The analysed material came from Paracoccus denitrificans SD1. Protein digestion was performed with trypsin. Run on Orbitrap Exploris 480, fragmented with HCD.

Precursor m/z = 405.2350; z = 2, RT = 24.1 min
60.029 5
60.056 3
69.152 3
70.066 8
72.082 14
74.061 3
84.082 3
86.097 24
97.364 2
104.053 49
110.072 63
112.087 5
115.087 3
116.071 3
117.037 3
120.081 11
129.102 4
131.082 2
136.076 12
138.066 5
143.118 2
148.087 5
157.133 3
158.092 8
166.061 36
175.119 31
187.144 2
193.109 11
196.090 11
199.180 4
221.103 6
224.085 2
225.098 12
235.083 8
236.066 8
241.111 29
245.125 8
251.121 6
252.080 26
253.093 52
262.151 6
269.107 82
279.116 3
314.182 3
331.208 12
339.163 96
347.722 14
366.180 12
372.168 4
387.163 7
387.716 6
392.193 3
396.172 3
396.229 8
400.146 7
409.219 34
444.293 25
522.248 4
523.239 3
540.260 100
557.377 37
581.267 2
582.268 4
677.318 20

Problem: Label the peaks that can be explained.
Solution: y1 +R (175.12) | y3 +GV (331.21) | y4 +L (444.29) | y5 +L (557.38) | y6^2+ +H (347.72) | b2 +DH (253.09) | b3 +L (366.18) | y1-NH3 (158.09) | y3-NH3 (314.18) | b2-H2O (235.08) | a2 (225.10) | parent-H2O^2+ (396.23) | imm V (72.08) | imm L/I (86.10) | imm H (110.07) | imm R-NH3 (112.09)

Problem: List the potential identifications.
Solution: DHLLGVR - almost certain, 99%

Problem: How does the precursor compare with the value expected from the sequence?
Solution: A theoretical m/z of 405.2350 puts the error at -0.1 ppm.

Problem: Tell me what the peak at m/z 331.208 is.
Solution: The peak at m/z 331.208 comes from y3, that is, the last 3 residues (GVR), charge 1+.

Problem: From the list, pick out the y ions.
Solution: y1, y3, y4, y5 and y6.